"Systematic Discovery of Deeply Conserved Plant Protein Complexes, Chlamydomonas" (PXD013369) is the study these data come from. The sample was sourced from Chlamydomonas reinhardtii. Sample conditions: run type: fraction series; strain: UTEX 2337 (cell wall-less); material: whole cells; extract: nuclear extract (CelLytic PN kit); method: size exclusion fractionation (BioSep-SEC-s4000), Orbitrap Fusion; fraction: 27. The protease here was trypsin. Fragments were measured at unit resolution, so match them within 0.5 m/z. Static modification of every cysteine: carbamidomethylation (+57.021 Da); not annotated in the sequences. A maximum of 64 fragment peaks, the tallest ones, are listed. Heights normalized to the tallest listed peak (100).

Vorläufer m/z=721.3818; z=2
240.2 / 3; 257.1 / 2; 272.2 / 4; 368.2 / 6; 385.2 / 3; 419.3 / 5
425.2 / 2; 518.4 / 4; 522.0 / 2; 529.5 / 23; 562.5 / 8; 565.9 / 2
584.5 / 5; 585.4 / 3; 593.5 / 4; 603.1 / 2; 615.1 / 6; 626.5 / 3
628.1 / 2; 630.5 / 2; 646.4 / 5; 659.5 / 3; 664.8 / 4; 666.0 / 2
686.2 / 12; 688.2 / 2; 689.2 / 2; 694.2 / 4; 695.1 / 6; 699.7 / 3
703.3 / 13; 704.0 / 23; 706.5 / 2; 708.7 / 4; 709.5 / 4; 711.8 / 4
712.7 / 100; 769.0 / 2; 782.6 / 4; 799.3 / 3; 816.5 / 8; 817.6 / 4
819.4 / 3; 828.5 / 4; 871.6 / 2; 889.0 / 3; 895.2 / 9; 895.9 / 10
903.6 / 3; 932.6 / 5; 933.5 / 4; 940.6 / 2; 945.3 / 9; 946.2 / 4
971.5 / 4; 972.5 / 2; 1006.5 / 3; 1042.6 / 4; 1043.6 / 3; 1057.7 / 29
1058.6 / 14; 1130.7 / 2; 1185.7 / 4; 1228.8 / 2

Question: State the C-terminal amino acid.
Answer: Arginine, written R.

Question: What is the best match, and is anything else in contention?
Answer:
1. QQQPGSGLQVLMR (99%)

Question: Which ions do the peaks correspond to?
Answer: 240.2 = b2-NH3, 257.1 = b2, 368.2 = b3-NH3, 385.2 = b3, 419.3 = y3, 518.4 = y4, 529.5 = y10(2+), 646.4 = y5, 712.7 = p-H2O(2+), 816.5 = y7, 817.6 = y7 iso1, 903.6 = y8, 1006.5 = b10-NH3, 1057.7 = y10, 1058.6 = y10 iso1, 1185.7 = y11

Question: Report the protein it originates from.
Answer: Protein-serine/threonine kinase (pdk, Q94EY4), residues 428 to 440 (shared; other genes: 1).

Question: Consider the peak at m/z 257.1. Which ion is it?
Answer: The m/z 257.1 peak is b2, meaning the first 2 residues (QQ), charge 1+.

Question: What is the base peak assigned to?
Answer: At m/z 712.7: p-H2O(2+), corresponding to the whole peptide after loss of water.